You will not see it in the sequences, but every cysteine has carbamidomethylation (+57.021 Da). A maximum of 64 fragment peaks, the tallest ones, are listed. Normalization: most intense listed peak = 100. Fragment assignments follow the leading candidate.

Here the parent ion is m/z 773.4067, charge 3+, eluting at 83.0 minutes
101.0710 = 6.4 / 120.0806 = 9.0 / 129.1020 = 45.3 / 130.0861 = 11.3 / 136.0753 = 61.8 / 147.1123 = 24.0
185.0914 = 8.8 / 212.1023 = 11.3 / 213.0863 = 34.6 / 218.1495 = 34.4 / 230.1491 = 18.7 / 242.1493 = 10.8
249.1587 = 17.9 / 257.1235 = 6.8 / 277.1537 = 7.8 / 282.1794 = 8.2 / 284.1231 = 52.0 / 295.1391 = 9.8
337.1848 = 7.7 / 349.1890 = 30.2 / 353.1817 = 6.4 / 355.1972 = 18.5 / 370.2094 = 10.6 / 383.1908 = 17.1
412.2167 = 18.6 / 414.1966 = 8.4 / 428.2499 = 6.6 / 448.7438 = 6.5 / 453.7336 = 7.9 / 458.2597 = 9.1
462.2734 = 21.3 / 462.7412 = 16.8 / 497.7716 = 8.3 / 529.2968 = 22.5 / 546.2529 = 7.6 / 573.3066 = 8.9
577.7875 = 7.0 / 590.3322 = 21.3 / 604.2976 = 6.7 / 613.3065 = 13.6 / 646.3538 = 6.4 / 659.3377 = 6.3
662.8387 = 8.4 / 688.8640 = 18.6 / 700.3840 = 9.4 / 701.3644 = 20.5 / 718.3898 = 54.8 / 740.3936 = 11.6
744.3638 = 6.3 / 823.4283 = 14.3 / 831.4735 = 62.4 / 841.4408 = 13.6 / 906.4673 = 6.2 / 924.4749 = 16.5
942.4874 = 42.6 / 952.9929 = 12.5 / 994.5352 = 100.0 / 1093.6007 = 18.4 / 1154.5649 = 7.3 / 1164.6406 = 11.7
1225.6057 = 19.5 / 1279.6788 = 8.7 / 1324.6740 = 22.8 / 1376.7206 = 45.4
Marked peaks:
147.1123,y1
218.1495,y2
349.1890,y3
462.2734,y4
590.3322,y5
718.3898,y6
831.4735,y7
994.5352,y8
497.7716,y8++
1093.6007,y9
1164.6406,y10
1279.6788,y11
1376.7206,y12
688.8640,y12++
230.1491,b2
458.2597,b4
529.2968,b5
740.3936,b7
841.4408,b8
942.4874,b9
1154.5649,b11
577.7875,b11++
1225.6057,b12
613.3065,b12++
1324.6740,b13
662.8387,b13++
744.3638,b14++
129.1020,y1-H2O
130.0861,y1-NH3
573.3066,y5-NH3
701.3644,y6-NH3
823.4283,b8-H2O
412.2167,b8-H2O++
924.4749,b9-H2O
462.7412,b9-H2O++
604.2976,b12-H2O++
185.0914,internal-PD-CO
212.1023,internal-PN
213.0863,internal-PD
242.1493,internal-LQ
249.1587,internal-YL-CO
257.1235,internal-QQ
277.1537,internal-YL
284.1231,internal-DAP
370.2094,internal-LQQ
383.1908,internal-PDAV
414.1966,internal-PNTT
428.2499,internal-KLDA
546.2529,internal-PDAVY
659.3377,internal-PDAVYL
101.0710,imm Q
136.0753,imm Y
Best hit: TKLDAPNTTPDAVYLQQLMAK (confident)
Mods: none | Mass error: -0.2 ppm | Intensity explained: 91% | Backbone bonds with an ion: 17 of 20 | Observed mass: 2317.198 Da | Order not shown by the fragments: T1-K2, L3-D4, P6-N7

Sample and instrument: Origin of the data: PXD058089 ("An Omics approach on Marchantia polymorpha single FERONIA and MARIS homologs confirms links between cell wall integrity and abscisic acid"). This one is from Marchantia polymorpha. Recorded for this sample: run type: fraction series; material: thallus with rhizoids; pooled conditions: Tak-1, Tak-2, Mpfer-1, Mpmri-1; extract: strong cation exchange fractionation; fraction: SCX fraction 8. Proteins were digested with trypsin. Spectra from Q Exactive Plus, fragmentation method HCD.